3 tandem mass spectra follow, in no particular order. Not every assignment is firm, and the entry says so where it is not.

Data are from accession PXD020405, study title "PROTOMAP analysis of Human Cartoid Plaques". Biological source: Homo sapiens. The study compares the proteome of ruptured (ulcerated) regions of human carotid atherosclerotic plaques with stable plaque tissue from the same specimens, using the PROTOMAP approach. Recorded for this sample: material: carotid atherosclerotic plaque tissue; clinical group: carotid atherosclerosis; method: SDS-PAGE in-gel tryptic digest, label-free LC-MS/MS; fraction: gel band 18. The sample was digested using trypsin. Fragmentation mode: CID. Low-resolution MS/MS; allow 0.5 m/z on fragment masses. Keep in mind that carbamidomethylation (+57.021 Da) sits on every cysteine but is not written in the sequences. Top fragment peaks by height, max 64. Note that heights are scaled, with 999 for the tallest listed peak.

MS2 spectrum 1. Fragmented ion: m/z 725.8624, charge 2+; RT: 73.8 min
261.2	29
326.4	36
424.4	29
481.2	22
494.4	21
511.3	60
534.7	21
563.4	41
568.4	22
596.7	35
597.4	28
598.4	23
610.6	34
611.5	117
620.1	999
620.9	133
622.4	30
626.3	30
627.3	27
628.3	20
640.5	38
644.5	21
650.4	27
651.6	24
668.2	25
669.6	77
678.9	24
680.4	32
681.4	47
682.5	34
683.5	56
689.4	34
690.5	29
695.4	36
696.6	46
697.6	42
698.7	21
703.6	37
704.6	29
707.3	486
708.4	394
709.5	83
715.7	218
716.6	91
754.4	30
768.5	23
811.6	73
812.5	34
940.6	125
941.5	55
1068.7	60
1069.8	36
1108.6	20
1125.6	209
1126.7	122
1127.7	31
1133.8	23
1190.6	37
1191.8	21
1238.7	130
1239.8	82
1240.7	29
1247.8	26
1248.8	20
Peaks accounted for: none made
First choice: no confident match
Neutral mass: 1449.710 Da

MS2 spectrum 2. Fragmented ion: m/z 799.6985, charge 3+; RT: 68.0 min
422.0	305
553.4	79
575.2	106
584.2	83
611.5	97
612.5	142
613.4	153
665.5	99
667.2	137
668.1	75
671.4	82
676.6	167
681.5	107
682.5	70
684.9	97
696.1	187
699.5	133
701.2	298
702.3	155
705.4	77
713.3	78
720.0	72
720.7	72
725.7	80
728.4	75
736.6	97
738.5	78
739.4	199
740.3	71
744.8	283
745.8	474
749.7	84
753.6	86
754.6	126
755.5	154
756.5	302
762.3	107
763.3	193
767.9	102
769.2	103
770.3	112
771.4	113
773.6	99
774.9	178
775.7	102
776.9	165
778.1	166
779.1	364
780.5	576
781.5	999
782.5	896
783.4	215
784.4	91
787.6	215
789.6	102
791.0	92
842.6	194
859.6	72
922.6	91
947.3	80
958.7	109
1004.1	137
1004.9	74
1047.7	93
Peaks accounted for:
y4	553.4
y5 +Q	681.5
y13(2+)	745.8
b12(2+)	584.2
b8-NH3	762.3
b10-H2O	947.3
First choice: R(cit)PGGEPSPEGTTGQSYNQYSQR [0.45]; alternatively RPGGEPSPEGTTGQSYNQYSQR(cit) [0.10]; alternatively RPGGEPSPEGTTGQSYNQYSQR with an M+1 precursor [0.05]; alternatively RPGGEPSPEGTTGQSYNQ(deam)YSQR [0.05]; alternatively something else [0.35]
Neutral mass: 2396.074 Da

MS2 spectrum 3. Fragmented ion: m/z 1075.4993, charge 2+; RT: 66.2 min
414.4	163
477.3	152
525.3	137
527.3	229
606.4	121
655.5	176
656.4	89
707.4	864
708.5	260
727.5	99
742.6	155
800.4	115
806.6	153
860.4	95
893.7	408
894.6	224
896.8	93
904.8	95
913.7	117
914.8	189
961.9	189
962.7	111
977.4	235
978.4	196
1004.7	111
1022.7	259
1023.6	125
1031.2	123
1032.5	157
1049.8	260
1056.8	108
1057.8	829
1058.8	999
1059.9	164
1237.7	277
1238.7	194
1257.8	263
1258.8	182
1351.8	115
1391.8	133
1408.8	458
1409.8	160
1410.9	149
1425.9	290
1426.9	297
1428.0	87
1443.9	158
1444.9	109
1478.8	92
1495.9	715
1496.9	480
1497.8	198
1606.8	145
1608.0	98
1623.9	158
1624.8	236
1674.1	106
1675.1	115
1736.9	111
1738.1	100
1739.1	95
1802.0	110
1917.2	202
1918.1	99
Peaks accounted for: none made
First choice: not identified
Neutral mass: 2148.984 Da